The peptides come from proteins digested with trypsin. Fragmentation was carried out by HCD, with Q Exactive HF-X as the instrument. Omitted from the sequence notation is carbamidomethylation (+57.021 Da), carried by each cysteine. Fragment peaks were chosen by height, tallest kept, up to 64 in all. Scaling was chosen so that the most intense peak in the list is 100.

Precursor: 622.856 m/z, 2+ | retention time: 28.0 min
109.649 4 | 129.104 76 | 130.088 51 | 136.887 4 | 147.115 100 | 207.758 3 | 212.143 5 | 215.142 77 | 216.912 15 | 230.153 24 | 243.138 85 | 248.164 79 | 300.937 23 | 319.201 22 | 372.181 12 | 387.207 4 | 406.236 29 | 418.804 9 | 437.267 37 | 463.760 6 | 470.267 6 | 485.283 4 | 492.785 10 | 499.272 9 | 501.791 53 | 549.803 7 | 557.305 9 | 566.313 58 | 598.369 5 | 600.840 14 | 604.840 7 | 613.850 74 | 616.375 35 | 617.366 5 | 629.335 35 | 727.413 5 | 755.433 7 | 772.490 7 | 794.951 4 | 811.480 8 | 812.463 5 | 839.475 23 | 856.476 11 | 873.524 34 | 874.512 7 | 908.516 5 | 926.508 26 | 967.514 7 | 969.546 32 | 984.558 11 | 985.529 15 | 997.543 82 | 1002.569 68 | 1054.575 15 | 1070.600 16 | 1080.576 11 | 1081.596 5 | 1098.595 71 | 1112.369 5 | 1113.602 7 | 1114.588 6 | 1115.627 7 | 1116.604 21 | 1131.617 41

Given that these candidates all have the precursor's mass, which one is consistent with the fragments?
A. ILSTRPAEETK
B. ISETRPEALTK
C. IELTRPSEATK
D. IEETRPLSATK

Answer D: IEETRPLSATK. Totals of matched b and y ions: 8 for A, 8 for B, 13 for C and 20 for D.

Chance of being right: 99%
Fragment annotation: y1-H2O 129.104; y1-NH3 130.088; y1 147.115; a2 215.142; y2-H2O 230.153; b2 243.138; y2 248.164; y3 319.201; b3 372.181; int ETR 387.207; y4 406.236; y8(2+) 437.267; b8(2+) 463.760; int PLSAT 470.267; y9-H2O(2+) 492.785; b9(2+) 499.272; y9(2+) 501.791; b10(2+) 549.803; y10-H2O(2+) 557.305; y10(2+) 566.313; y6-H2O 598.369; p-H2O(2+) 613.850; y6 616.375; b5 629.335; y7 772.490; a7 811.480; b7 839.475; y8 873.524; b8 926.508; a9 969.546; y9-H2O 984.558; b9 997.543; y9 1002.569; a10 1070.600; b10-H2O 1080.576; b10 1098.595; y10-H2O 1113.602; y10-NH3 1114.588; y10 1131.617